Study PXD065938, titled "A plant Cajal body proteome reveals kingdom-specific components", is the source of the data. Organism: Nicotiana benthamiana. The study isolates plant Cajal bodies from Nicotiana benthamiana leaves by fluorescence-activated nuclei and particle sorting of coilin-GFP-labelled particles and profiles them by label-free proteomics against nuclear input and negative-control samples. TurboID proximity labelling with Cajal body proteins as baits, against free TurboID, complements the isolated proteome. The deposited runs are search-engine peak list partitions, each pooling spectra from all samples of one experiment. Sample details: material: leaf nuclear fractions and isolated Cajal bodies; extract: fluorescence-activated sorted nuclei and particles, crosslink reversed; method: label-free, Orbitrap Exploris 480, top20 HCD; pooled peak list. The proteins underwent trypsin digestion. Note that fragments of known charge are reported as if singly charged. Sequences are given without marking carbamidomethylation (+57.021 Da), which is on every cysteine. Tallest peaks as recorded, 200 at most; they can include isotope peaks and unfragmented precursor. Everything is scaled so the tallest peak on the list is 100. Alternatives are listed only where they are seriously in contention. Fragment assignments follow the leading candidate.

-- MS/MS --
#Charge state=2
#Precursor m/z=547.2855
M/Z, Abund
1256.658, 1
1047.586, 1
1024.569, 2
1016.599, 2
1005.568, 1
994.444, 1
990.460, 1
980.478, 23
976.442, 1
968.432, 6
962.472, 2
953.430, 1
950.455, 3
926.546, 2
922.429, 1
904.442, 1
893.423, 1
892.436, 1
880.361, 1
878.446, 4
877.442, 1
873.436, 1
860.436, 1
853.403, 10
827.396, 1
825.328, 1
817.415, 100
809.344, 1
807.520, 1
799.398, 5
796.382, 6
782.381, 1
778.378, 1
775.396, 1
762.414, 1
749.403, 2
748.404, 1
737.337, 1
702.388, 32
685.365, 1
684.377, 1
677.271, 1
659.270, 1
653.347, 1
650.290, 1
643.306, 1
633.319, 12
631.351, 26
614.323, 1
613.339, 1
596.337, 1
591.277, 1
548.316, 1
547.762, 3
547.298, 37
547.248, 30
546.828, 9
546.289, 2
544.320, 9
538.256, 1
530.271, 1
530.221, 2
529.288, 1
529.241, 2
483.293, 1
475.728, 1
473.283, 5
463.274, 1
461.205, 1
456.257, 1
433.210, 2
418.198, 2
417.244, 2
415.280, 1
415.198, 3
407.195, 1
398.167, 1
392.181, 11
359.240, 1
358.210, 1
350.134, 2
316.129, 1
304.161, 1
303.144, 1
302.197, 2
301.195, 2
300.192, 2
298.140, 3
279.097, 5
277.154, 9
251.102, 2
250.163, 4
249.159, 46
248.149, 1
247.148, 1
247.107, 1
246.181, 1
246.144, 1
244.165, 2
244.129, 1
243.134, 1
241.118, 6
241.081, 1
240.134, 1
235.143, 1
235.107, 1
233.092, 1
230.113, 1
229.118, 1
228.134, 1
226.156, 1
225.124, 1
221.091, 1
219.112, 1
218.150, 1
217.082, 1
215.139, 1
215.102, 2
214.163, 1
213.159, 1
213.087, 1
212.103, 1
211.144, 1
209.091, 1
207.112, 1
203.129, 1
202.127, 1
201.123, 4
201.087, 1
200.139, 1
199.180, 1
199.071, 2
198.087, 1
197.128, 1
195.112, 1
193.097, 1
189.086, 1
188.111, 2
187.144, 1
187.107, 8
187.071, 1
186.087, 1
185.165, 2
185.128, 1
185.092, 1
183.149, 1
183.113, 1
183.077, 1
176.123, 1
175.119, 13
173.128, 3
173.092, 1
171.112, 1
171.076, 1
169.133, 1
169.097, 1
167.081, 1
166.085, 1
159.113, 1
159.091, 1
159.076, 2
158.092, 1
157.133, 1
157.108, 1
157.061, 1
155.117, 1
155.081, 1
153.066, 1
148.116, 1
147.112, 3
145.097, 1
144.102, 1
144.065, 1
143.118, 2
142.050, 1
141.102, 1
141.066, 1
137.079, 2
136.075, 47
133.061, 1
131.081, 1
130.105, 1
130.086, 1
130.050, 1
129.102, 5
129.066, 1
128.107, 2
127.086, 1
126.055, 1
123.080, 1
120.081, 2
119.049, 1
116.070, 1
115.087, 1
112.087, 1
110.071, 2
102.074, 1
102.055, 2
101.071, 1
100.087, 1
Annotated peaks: {"175.119": "y1 +R", "359.240": "y3 +AL", "473.283": "y4 +N", "544.320": "y5 +A", "631.351": "y6 +S", "702.388": "y7 +A", "817.415": "y8 +D", "980.478": "y9 +Y", "277.154": "b2 +LY", "392.181": "b3 +D", "157.108": "y1-H2O", "158.092": "y1-NH3", "456.257": "y4-NH3", "613.339": "y6-H2O", "614.323": "y6-NH3", "684.377": "y7-H2O", "685.365": "y7-NH3", "799.398": "y8-H2O", "962.472": "y9-H2O", "249.159": "a2", "131.081": "int(AS-CO)", "141.066": "int(AS-H2O)", "157.133": "int(AL-CO)", "159.076": "int(AS)", "185.128": "int(AL)", "186.087": "int(AN)", "187.071": "int(DA)", "212.103": "int(ASA-H2O)", "230.113": "int(ASA)", "251.102": "int(YD-CO)", "279.097": "int(YD)", "350.134": "int(YDA)", "112.087": "imm. R-NH3", "136.075": "imm. Y", "137.079": "imm. Y 13C", "176.123": "y1 13C", "250.163": "a2 13C"}
Call: LYDASANALR (prob. 99%)
Mods: none; Elemental formula: C47H76N14O16; Calculated monoisotopic mass: 1092.5564 Da; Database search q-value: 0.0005